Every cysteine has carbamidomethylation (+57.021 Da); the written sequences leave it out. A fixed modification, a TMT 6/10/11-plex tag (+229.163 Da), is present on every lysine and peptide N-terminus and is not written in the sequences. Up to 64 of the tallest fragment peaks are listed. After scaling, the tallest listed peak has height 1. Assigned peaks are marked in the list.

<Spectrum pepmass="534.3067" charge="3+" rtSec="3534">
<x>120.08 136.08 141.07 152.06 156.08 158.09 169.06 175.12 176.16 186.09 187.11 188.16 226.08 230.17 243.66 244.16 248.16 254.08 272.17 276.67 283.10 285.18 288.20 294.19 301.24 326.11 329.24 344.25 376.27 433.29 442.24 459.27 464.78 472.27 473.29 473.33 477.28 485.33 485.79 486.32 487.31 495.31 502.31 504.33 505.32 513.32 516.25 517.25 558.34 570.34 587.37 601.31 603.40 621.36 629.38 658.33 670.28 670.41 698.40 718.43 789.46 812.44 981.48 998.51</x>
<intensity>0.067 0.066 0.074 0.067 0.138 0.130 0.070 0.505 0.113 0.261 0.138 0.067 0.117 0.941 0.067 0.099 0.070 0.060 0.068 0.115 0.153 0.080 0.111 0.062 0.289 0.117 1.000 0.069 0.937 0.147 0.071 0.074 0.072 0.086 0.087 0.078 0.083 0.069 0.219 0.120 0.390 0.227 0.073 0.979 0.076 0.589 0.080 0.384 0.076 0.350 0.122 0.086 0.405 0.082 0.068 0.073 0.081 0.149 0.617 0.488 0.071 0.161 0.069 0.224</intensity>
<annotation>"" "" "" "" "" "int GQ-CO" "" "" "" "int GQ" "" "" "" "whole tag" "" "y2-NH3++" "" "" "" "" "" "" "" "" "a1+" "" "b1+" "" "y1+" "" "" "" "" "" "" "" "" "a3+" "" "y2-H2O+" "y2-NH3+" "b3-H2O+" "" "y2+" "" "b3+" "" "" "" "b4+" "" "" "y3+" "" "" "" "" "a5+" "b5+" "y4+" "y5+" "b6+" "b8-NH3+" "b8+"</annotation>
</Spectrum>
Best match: VPSGQNADVQK [99%]
Modifications: only the fixed ones
Mass error: -0.2 ppm
Intensity explained: 65%
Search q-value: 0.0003
Protein match: N-alpha-acetyltransferase 50 (NAA50, Q9GZZ1)
Protein positions: 156-166

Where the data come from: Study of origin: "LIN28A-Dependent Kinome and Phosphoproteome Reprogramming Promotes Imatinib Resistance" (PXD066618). The sample originates from Homo sapiens. The study compares the proteome and phosphoproteome of the K562 chronic myeloid leukemia cell line with an imatinib-resistant derivative (ImR), cultured with or without imatinib, to find mediators of tyrosine kinase inhibitor resistance. Further TMT plexes compare ImR cells with LIN28A shRNA knockdown against scrambled control, and K562 cells overexpressing LIN28A against empty vector. Each run is a high-pH fraction of one multiplexed TMT-11plex pool, so conditions are mixed within each run. SP3 cleanup, LysC/trypsin digestion, TMT-11plex labelling with pervanadate-treated pTyr booster channel; SH2-superbinder pTyr enrichment then Ti4+-IMAC pSer/pThr enrichment; high-pH reversed-phase fractionation; nanoLC C18 on a Q Exactive Plus in DDA mode. Recorded for this sample: material: cells; medium: IMDM with GlutaMAX and 10% fetal bovine serum; extract: pSer/pThr phosphopeptides (Ti4+-IMAC). The digesting enzyme was trypsin. Acquired on Q Exactive Plus with HCD.